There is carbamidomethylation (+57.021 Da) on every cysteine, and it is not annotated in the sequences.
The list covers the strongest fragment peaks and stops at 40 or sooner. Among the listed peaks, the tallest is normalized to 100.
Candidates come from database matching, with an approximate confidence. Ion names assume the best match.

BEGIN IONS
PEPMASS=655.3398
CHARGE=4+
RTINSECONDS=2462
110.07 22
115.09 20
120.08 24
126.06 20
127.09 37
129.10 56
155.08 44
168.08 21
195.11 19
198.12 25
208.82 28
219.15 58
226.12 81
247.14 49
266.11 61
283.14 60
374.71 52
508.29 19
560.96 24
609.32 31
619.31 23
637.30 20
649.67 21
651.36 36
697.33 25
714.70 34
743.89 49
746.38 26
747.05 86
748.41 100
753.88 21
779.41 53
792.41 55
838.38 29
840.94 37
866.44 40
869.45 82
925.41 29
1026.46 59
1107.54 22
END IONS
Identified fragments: 651.36 = y6; 748.41 = y7 +P; 374.71 = y7++; 753.88 = y15++; 866.44 = y17++ +PQ; 714.70 = y21+++; 747.05 = y22+++ +P; 779.41 = y23+++ +P; 283.14 = b3 +QGP; 168.08 = b2-H2O; 266.11 = b3-NH3; 127.09 = internal GP-CO; 155.08 = internal GP; 195.11 = internal PP; 198.12 = internal PQ-CO; 226.12 = internal PQ; 508.29 = internal PPQGK; 110.07 = Imm-H
Candidate peptides:
- QGPPPPQGKPQGPPQQGGHPPPPQGR: 0.90
PTMs: none; Formula: C115H176N38O33; Calculated monoisotopic mass: 2617.3262 Da; Precursor error: +1.5 ppm; Explained intensity: 51%; Bond coverage: 7 of 25; Source protein: Salivary acidic proline-rich phosphoprotein 1/2 (PRH1, P02810); Precursor neutral mass: 2617.330 Da

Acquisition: Sample source (organism): Homo sapiens. Conditions of this sample: material: stimulated saliva; extract: LysC and trypsin digest; method: nano-LC C18 reversed phase, Q Exactive HF, top12 DDA HCD. Tandem mass spectra were obtained by HCD.